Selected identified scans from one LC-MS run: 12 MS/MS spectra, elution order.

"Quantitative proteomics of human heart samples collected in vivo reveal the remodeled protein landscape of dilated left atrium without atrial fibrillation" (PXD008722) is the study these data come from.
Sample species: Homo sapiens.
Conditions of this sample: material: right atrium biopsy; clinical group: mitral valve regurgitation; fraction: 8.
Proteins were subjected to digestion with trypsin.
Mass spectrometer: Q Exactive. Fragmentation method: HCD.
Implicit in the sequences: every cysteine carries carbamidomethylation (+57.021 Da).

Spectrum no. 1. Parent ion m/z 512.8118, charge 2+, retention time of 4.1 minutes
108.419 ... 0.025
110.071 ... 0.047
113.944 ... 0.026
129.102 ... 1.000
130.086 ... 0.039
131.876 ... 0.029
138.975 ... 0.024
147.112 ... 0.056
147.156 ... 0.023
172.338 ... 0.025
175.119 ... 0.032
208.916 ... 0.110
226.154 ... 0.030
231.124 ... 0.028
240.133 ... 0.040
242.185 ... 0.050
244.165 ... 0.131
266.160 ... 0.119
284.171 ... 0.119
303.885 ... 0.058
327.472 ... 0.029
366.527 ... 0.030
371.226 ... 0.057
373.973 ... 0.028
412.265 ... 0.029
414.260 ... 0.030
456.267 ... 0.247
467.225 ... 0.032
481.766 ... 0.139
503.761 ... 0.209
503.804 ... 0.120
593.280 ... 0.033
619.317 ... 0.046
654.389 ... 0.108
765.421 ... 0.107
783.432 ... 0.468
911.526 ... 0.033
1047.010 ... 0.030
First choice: LKELEKHK
Reliability: confident, 99%
Marked peaks: 110.07 [immonium H], 129.10 [y(1)-H2O], 130.09 [y(1)-NH3], 147.11 [y(1)], 242.19 [b(2)], 266.16 [y(2)-H2O], 284.17 [y(2)], 371.23 [b(3)], 412.27 [y(3)], 456.27 [y(7)^2], 503.80 [prec-H2O^2], 654.39 [y(5)], 765.42 [y(6)-H2O], 783.43 [y(6)], 911.53 [y(7)]

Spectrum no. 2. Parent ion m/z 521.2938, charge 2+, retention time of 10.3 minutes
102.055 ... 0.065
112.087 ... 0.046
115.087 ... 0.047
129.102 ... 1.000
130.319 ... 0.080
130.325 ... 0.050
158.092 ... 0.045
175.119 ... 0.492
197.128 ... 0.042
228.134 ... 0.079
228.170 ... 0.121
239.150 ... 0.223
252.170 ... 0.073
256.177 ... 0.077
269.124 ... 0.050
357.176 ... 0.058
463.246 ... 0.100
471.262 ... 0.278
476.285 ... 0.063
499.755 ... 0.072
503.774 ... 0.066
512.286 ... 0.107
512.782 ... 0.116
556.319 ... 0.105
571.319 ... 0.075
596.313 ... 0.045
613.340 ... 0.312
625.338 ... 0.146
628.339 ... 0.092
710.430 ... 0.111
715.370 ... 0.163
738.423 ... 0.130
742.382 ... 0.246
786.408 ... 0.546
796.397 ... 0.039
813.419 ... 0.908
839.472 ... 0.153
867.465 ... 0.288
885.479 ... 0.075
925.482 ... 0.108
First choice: VRASGPGLER
Reliability: confident, 99%
Marked peaks: 102.06 [immonium E], 112.09 [immonium R-NH3], 158.09 [y(1)-NH3], 175.12 [y(1)], 239.15 [b(2)-NH3], 256.18 [b(2)], 463.25 [y(9)-NH3^2], 471.26 [b(5)], 512.29 [prec-H2O^2], 512.78 [prec-NH3^2], 571.32 [y(5)], 625.34 [b(7)], 628.34 [y(6)], 710.43 [a(8)], 715.37 [y(7)], 738.42 [b(8)], 786.41 [y(8)], 839.47 [a(9)], 867.47 [b(9)], 925.48 [y(9)-NH3]

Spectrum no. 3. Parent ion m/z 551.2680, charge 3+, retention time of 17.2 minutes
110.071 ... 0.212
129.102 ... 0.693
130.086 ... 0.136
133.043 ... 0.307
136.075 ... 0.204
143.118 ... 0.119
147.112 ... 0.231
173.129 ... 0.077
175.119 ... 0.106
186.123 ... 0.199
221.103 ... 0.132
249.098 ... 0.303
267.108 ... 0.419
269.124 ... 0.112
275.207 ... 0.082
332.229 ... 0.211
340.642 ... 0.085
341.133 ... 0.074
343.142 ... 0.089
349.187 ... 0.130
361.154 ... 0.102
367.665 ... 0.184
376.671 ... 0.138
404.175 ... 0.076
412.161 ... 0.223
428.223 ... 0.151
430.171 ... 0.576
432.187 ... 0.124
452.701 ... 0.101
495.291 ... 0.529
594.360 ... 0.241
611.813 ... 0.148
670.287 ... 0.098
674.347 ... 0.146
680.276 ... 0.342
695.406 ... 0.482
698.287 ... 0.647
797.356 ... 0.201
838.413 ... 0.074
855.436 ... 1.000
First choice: EHYPNGVCTVYGKK
Reliability: confident, 99%
Marked peaks: 110.07 [immonium H], 129.10 [y(1)-H2O], 130.09 [y(1)-NH3], 133.04 [immonium C(cam)], 136.08 [immonium Y], 147.11 [y(1)], 186.12 [internal-GK], 249.10 [b(2)-H2O], 267.11 [b(2)], 269.12 [internal-PNG], 275.21 [y(2)], 332.23 [y(3)], 340.64 [b(6)-H2O^2], 341.13 [b(6)-NH3^2], 343.14 [internal-VCT-H2O], 349.19 [internal-YGK], 361.15 [internal-VCT], 412.16 [b(3)-H2O], 428.22 [y(7)^2], 430.17 [b(3)], 432.19 [internal-YPNG], 495.29 [y(4)], 594.36 [y(5)], 611.81 [y(11)^2], 680.28 [b(6)-H2O], 695.41 [y(6)], 698.29 [b(6)], 797.36 [b(7)], 838.41 [y(7)-NH3], 855.44 [y(7)]

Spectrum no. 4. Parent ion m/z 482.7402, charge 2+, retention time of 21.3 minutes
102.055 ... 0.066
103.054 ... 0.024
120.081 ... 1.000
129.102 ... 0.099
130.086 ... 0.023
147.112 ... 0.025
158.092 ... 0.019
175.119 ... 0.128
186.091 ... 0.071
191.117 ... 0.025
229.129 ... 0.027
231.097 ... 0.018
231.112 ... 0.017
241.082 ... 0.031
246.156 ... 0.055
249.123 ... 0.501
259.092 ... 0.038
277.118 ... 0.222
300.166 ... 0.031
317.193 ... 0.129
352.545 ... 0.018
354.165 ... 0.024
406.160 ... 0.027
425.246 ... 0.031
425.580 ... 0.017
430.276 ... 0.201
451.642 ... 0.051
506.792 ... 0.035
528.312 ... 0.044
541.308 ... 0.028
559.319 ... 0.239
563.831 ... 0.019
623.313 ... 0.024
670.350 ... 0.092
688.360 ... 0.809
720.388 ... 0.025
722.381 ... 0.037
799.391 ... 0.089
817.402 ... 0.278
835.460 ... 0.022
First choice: FEEELAAR
Reliability: confident, 99%
Marked peaks: 102.06 [immonium E], 120.08 [immonium F], 158.09 [y(1)-NH3], 175.12 [y(1)], 229.13 [y(2)-NH3], 231.10 [internal-EE-CO], 241.08 [internal-EE-H2O], 246.16 [y(2)], 249.12 [a(2)], 259.09 [internal-EE], 277.12 [b(2)], 300.17 [y(3)-NH3], 317.19 [y(3)], 406.16 [b(3)], 430.28 [y(4)], 541.31 [y(5)-H2O], 559.32 [y(5)], 670.35 [y(6)-H2O], 688.36 [y(6)], 799.39 [y(7)-H2O], 817.40 [y(7)]

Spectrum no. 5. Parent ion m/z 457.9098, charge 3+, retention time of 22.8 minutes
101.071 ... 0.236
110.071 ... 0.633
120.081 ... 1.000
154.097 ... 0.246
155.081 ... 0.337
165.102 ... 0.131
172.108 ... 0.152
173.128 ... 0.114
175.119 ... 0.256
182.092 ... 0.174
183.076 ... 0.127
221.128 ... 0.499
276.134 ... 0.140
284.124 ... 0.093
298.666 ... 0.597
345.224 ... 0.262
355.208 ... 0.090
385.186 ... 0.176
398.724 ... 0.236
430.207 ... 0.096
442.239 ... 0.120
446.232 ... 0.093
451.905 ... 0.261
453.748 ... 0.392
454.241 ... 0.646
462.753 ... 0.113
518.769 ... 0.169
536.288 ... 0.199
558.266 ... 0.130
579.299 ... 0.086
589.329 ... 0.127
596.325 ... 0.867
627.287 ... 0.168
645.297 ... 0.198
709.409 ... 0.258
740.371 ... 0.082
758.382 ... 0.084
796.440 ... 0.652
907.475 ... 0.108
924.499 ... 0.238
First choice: QATFQSLHNGLR
Reliability: confident, 99%
Marked peaks: 101.07 [a(1)], 110.07 [immonium H], 120.08 [immonium F], 172.11 [a(2)], 175.12 [y(1)], 182.09 [b(2)-H2O], 183.08 [b(2)-NH3], 276.13 [internal-FQ], 284.12 [b(3)-NH3], 298.67 [y(5)^2], 345.22 [y(3)], 355.21 [y(6)^2], 398.72 [y(7)^2], 430.21 [b(4)-H2O], 442.24 [y(4)-NH3], 451.91 [prec-H2O^3], 453.75 [y(8)-H2O^2], 454.24 [y(8)-NH3^2], 462.75 [y(8)^2], 536.29 [y(9)^2], 558.27 [b(5)-H2O], 579.30 [y(5)-NH3], 596.33 [y(5)], 645.30 [b(6)-H2O], 709.41 [y(6)], 758.38 [b(7)-H2O], 796.44 [y(7)], 907.48 [y(8)-NH3], 924.50 [y(8)]

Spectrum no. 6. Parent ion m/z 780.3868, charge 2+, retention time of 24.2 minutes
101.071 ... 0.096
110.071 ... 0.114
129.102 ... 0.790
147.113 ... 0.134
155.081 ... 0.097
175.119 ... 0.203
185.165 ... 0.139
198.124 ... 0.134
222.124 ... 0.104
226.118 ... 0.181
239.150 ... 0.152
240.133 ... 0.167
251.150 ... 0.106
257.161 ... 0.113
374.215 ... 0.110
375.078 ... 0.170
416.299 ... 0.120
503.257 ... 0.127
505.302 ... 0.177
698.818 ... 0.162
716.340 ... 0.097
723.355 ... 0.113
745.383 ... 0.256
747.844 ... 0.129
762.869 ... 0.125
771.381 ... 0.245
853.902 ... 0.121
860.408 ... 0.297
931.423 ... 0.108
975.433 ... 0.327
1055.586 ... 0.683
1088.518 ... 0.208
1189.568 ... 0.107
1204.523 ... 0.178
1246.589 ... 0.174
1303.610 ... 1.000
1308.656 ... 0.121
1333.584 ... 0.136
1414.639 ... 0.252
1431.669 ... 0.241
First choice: KQGGTLDDLEEQAR
Reliability: confident, 99%
Marked peaks: 101.07 [immonium Q], 175.12 [y(1)], 239.15 [b(2)-H2O], 240.13 [b(2)-NH3], 257.16 [b(2)], 374.22 [y(3)], 503.26 [y(4)], 716.34 [y(13)^2], 745.38 [y(6)], 771.38 [prec-H2O^2], 860.41 [y(7)], 975.43 [y(8)], 1088.52 [y(9)], 1189.57 [y(10)], 1246.59 [y(11)], 1303.61 [y(12)], 1414.64 [y(13)-NH3], 1431.67 [y(13)]

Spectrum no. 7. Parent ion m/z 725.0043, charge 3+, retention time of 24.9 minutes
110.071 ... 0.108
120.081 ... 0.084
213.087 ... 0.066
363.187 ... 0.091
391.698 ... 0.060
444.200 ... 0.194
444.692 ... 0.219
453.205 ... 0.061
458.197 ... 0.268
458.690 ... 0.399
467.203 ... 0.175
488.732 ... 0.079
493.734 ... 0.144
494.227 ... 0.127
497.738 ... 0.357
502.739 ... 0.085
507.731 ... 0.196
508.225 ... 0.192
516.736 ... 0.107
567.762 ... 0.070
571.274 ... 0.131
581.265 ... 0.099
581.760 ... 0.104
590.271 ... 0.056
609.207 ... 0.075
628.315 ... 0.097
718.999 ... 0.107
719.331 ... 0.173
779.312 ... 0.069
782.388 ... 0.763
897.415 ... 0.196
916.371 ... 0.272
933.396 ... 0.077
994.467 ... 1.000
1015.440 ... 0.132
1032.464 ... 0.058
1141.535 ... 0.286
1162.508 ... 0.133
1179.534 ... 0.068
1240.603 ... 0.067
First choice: QCEAHLGHVFPDGPGPNGQR
Reliability: probable, 90%
Marked peaks: 110.07 [immonium H], 120.08 [immonium F], 213.09 [internal-PD], 363.19 [y(7)^2], 391.70 [y(8)^2], 458.20 [b(8)-H2O^2], 458.69 [b(8)-NH3^2], 467.20 [b(8)^2], 488.73 [y(10)-H2O^2], 497.74 [y(10)^2], 507.73 [b(9)-H2O^2], 508.23 [b(9)-NH3^2], 516.74 [b(9)^2], 571.27 [y(11)^2], 581.27 [b(10)-H2O^2], 581.76 [b(10)-NH3^2], 590.27 [b(10)^2], 609.21 [b(5)-NH3], 628.32 [y(6)], 719.00 [prec-H2O^3], 719.33 [prec-NH3^3], 779.31 [b(7)-NH3], 782.39 [y(8)], 897.42 [y(9)], 916.37 [b(8)-NH3], 933.40 [b(8)], 994.47 [y(10)], 1015.44 [b(9)-NH3], 1032.46 [b(9)], 1141.54 [y(11)], 1162.51 [b(10)-NH3], 1179.53 [b(10)], 1240.60 [y(12)]

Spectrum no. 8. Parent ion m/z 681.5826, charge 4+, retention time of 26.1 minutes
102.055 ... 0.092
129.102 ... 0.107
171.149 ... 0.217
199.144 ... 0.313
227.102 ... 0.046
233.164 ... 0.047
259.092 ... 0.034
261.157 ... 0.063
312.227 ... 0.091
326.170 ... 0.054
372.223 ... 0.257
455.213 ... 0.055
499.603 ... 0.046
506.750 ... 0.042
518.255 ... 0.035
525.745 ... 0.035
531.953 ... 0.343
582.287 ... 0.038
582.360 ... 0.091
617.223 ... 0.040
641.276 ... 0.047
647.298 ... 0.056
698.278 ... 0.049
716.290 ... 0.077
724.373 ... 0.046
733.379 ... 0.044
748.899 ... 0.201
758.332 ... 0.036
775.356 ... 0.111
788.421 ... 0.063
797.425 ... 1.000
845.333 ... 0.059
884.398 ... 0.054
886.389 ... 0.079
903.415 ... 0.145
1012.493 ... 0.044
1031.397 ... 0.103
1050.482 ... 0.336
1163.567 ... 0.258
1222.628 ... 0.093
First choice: ECTPEVEEGVPPTSDEEKKPIPGAK
Reliability: probable, 90%
Marked peaks: 102.06 [a(1)], 129.10 [y(1)-H2O], 227.10 [internal-PE], 259.09 [internal-EE], 326.17 [internal-PEV], 372.22 [y(4)], 455.21 [internal-PEVE], 499.60 [y(14)^3], 531.95 [y(15)^3], 582.36 [y(6)], 617.22 [b(5)], 641.28 [internal-PEVEEG], 698.28 [b(6)-H2O], 716.29 [b(6)], 748.90 [y(14)^2], 788.42 [y(15)-H2O^2], 797.43 [y(15)^2], 845.33 [b(7)], 1031.40 [b(9)]

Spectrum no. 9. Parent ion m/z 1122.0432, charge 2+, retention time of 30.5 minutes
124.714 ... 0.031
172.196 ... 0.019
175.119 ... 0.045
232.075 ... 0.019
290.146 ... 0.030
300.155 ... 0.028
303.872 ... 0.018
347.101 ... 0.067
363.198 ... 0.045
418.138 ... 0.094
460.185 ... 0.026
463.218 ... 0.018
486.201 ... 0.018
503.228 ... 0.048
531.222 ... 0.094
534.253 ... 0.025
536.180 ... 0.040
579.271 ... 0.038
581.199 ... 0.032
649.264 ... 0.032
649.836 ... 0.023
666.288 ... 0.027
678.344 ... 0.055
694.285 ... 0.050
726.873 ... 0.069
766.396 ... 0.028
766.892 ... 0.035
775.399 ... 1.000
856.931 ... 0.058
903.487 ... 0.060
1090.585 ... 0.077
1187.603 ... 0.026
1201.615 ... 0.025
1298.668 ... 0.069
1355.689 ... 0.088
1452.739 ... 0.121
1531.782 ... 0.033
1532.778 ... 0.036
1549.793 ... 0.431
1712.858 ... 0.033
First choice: ACDALYPPGPPSNPKVTDTSR
Reliability: confident, 99%
Marked peaks: 175.12 [y(1)], 232.08 [b(2)], 300.16 [internal-DAL], 347.10 [b(3)], 363.20 [y(3)], 418.14 [b(4)], 460.19 [internal-CDAL], 463.22 [internal-DALY], 503.23 [a(5)], 531.22 [b(5)], 579.27 [y(5)], 649.84 [y(12)^2], 666.29 [a(6)], 678.34 [y(6)], 694.29 [b(6)], 726.87 [y(14)^2], 766.40 [y(15)-H2O^2], 766.89 [y(15)-NH3^2], 775.40 [y(15)^2], 856.93 [y(16)^2], 903.49 [y(8)], 1201.62 [y(11)], 1298.67 [y(12)], 1355.69 [y(13)], 1452.74 [y(14)], 1531.78 [y(15)-H2O], 1532.78 [y(15)-NH3], 1549.79 [y(15)], 1712.86 [y(16)]

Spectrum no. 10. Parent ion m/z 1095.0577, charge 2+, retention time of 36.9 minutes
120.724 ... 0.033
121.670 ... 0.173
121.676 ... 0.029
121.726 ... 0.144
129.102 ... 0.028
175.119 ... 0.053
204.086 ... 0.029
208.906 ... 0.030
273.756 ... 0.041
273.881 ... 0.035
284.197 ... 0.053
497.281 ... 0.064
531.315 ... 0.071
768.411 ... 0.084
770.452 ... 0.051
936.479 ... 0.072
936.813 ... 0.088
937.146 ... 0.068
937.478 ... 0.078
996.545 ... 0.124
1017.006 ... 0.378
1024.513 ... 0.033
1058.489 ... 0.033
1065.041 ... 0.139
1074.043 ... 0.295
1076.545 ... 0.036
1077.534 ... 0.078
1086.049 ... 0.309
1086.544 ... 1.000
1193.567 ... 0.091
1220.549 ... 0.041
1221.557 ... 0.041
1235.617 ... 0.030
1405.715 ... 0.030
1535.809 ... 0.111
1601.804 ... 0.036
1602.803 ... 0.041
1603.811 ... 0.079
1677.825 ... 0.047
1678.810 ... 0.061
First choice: RAFREEFGAEPELAVSAPGR
Reliability: probable, 90%
Marked peaks: 175.12 [y(1)], 284.20 [internal-LAV], 531.32 [b(4)], 770.45 [y(8)], 936.48 [b(7)], 937.48 [b(7)+i], 996.55 [y(10)], 1017.01 [y(19)^2], 1086.05 [prec-H2O^2], 1086.54 [prec-NH3^2], 1193.57 [b(10)]

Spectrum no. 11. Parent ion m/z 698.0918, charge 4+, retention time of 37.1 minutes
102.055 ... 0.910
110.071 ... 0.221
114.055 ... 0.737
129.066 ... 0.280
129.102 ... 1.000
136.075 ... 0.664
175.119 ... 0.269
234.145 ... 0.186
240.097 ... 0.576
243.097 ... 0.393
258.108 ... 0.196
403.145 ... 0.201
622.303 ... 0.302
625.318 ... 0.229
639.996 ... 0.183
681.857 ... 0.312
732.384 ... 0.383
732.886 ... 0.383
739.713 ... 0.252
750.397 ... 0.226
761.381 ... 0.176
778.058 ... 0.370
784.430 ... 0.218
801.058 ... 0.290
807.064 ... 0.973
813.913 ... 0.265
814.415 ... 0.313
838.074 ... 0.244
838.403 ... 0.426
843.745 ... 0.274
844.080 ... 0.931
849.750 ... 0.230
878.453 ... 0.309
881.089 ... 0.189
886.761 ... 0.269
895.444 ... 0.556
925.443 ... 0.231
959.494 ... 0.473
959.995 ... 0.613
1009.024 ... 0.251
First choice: [+42.0106]-AEQSDEAVKYYTLEEIQKHNHSK
Reliability: confident, 99%
Marked peaks: 102.06 [immonium E], 110.07 [immonium H], 114.06 [b(1)], 129.10 [y(1)-H2O], 136.08 [immonium Y], 234.15 [y(2)], 240.10 [internal-EQ-H2O], 243.10 [b(2)], 258.11 [internal-EQ], 403.15 [internal-SDEA], 622.30 [y(5)], 625.32 [y(10)^2], 640.00 [y(15)^3], 681.86 [y(11)^2], 732.38 [y(12)^2], 732.89 [y(12)^2+i], 739.71 [y(18)^3], 750.40 [y(6)], 778.06 [y(19)^3], 813.91 [y(13)^2], 814.42 [y(13)^2+i], 849.75 [y(21)^3], 878.45 [y(7)], 895.44 [y(14)^2], 959.49 [y(15)^2], 960.00 [y(15)^2+i], 1009.02 [y(16)^2]

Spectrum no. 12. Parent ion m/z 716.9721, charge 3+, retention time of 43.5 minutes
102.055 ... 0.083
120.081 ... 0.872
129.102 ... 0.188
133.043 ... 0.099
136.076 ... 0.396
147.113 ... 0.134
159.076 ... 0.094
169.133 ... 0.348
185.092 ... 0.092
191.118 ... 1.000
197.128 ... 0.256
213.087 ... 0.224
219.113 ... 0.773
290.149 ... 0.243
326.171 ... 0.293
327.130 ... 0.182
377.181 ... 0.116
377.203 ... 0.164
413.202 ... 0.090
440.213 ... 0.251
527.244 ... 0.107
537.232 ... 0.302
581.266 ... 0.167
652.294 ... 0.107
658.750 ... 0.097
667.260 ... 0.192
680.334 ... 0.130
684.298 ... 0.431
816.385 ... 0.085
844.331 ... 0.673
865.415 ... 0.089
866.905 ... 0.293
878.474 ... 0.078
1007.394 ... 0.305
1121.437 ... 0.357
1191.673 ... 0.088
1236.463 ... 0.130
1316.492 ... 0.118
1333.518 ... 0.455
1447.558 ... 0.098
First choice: AFASPVENPDNYCFCTEK
Reliability: confident, 99%
Marked peaks: 102.06 [immonium E], 120.08 [immonium F], 129.10 [y(1)-H2O], 133.04 [immonium C(cam)], 136.08 [immonium Y], 147.11 [y(1)], 159.08 [internal-AS], 169.13 [internal-PV-CO], 185.09 [internal-SP], 191.12 [a(2)], 197.13 [internal-PV], 213.09 [internal-PD], 219.11 [b(2)], 290.15 [b(3)], 326.17 [internal-PVE], 327.13 [internal-NPD], 377.18 [b(4)], 377.20 [y(3)], 413.20 [internal-SPVE], 440.21 [internal-PVEN], 537.23 [y(4)], 652.29 [internal-PVENPD], 658.75 [y(10)-NH3^2], 667.26 [y(10)^2], 684.30 [y(5)], 816.39 [b(8)], 844.33 [y(6)], 1007.39 [y(7)], 1121.44 [y(8)], 1236.46 [y(9)], 1316.49 [y(10)-NH3], 1333.52 [y(10)], 1447.56 [y(11)]